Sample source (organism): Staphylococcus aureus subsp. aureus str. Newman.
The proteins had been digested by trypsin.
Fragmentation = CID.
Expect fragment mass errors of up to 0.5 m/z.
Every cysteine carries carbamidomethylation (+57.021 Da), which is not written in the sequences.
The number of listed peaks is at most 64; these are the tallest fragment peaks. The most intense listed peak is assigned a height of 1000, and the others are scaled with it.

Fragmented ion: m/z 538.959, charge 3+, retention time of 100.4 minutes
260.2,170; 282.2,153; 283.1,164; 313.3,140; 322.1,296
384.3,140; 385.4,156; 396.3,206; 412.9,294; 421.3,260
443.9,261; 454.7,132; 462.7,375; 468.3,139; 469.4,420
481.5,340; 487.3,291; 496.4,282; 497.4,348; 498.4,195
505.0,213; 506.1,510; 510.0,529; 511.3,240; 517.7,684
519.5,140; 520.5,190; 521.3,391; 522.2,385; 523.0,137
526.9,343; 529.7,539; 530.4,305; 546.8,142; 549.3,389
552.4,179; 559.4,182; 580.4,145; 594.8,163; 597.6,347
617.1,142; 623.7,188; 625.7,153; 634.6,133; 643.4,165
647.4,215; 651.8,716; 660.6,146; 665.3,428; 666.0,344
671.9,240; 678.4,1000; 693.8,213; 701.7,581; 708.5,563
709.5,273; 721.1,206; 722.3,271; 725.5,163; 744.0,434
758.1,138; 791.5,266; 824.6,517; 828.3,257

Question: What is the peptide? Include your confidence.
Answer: GAALNAVQVLEQVM(+15.99)R
Confidence in the match: 0.99

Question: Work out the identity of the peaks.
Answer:
322.1 y2 +M(+15.99)R
421.3 y3 +V
549.3 y4 +Q
678.4 y5 +E
791.5 y6 +L
510.0 y8^2 +QV
559.4 y9^2 +V
594.8 y10^2 +A
651.8 y11^2 +N
708.5 y12^2 +L
744.0 y13^2 +A
313.3 b4
725.5 b8
824.6 b9 +V
412.9 b9^2
469.4 b10^2 +L
647.4 b13^2 +EQV
721.1 b14^2 +M(+15.99)

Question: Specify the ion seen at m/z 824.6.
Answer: That's b9 at m/z 824.6, in other words the first 9 residues (GAALNAVQV), charge 1+.

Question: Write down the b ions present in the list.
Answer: b4, b8, b9, b10, b13 and b14.

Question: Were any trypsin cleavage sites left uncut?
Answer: Missed cleavages: none.